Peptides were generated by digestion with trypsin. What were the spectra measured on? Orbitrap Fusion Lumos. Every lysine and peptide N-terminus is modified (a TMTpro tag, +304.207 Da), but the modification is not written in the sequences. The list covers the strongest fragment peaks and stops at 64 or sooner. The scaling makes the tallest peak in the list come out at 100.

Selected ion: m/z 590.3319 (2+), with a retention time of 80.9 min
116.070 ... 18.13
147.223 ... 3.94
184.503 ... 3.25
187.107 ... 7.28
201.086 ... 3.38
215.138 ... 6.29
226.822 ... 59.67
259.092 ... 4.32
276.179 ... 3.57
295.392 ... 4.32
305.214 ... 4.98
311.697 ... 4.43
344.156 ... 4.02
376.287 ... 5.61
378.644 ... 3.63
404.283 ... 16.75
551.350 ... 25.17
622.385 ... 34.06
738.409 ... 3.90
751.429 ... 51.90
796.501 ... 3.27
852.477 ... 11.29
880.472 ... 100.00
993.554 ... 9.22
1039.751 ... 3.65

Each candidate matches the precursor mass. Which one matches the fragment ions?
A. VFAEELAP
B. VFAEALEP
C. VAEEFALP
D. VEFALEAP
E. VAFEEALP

A
Matched fragment ions of the b and y series: 8 for A, 5 for B, 3 for C, 5 for D and 5 for E.

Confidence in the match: firm
Matched peaks: 880.472 b5, 751.429 b4, 622.385 b3, 551.350 b2, 116.070 y1, 404.283 b1, 852.477 a5, 993.554 b6, 187.107 y2, 376.287 a1, 305.214 whole tag, 259.092 int(EE), 201.086 int(AE)